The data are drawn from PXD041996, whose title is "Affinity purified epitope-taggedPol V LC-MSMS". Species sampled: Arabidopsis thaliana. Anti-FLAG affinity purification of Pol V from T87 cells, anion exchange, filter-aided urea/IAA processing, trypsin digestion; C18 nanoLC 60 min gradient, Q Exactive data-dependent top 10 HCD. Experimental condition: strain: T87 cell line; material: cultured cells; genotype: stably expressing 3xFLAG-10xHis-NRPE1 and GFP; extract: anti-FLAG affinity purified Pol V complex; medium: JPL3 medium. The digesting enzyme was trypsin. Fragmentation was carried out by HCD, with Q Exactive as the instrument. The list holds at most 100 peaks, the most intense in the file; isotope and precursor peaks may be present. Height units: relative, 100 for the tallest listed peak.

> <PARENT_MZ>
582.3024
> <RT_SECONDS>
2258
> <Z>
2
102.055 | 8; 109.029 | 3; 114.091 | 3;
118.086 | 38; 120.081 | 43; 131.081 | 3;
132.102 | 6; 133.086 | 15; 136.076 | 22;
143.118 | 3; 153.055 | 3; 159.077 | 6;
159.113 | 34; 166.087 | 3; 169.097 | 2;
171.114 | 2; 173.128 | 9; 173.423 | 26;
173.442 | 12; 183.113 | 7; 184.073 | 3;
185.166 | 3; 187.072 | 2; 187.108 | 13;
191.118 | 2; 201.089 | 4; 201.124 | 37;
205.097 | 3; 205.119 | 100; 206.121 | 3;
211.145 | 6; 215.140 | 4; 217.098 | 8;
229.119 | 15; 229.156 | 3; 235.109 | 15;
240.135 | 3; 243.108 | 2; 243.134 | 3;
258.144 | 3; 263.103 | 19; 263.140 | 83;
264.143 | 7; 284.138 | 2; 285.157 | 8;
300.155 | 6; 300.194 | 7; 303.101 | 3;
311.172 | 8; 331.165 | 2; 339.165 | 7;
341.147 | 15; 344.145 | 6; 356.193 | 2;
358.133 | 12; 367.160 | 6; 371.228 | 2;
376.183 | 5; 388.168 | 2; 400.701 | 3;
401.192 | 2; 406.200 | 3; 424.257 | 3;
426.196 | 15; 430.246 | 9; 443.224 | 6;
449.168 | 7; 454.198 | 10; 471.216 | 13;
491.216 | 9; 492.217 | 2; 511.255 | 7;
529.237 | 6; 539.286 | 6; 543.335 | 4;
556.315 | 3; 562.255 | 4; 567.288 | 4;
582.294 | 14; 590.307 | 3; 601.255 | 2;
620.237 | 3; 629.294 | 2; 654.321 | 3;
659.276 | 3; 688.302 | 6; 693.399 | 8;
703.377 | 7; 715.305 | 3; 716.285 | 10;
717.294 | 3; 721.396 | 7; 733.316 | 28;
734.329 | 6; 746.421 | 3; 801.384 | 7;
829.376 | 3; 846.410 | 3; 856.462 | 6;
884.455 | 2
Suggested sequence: FDIDANGILSV [0.99]
Elemental formula: C52H82N12O18
Monoisotopic mass: 1162.5870 Da
Error: +2.8 ppm
Explained intensity: 36%
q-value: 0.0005
Cleavage: one end was not made by the enzyme
Order not fixed by the main ion series: F1-D2, N6-G7
Fragment annotation: 118.09 is y1 +V, 205.12 is y2 +S, 263.10 is b2 +FD, 376.18 is b3 +I, 491.22 is b4 +D, 562.26 is b5 +A, 733.32 is b7 +NG, 846.41 is b8 +I, 187.11 is y2-H2O, 300.19 is y3-H2O, 659.28 is b6-NH3, 715.31 is b7-H2O, 716.29 is b7-NH3, 829.38 is b8-NH3, 235.11 is a2, 243.11 is int ANG, 285.16 is int NGI, 300.16 is int IDA, 344.15 is int DID, 356.19 is int ANGI, 371.23 is int GILS, 120.08 is imm(F), 206.12 is y2 isotope, 492.22 is b4 isotope, 717.29 is b7-NH3 isotope